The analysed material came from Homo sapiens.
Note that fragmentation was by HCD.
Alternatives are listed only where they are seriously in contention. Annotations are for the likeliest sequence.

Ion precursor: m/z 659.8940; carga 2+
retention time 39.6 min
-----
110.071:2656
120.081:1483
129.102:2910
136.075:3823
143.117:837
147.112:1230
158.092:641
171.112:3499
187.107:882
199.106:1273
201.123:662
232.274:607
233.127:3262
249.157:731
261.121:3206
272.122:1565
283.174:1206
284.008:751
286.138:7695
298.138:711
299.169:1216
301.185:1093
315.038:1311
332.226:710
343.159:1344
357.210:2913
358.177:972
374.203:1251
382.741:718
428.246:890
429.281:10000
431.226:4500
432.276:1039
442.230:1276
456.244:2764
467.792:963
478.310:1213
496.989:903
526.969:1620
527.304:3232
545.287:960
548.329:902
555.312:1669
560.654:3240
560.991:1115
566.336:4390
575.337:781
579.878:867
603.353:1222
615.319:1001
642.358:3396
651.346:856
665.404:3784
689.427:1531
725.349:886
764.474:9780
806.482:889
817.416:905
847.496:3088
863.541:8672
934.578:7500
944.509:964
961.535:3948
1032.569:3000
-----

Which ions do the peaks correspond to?
110.071 (imm H); 129.102 (y1-H2O); 143.117 (a2); 147.112 (y1); 171.112 (b2); 272.122 (int GDV); 283.174 (int PGK); 286.138 (b3); 332.226 (y3); 343.159 (int GDVA); 382.741 (y7^2); 428.246 (a5); 429.281 (y4); 432.276 (y8^2); 456.244 (b5); 467.792 (y9^2); 555.312 (b6); 566.336 (y5); 603.353 (y12^2); 665.404 (y6); 764.474 (y7); 863.541 (y8); 934.578 (y9)

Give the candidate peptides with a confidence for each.
LGDVAVVVHPGKK 0.99

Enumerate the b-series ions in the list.
b2, b3, b5 and b6.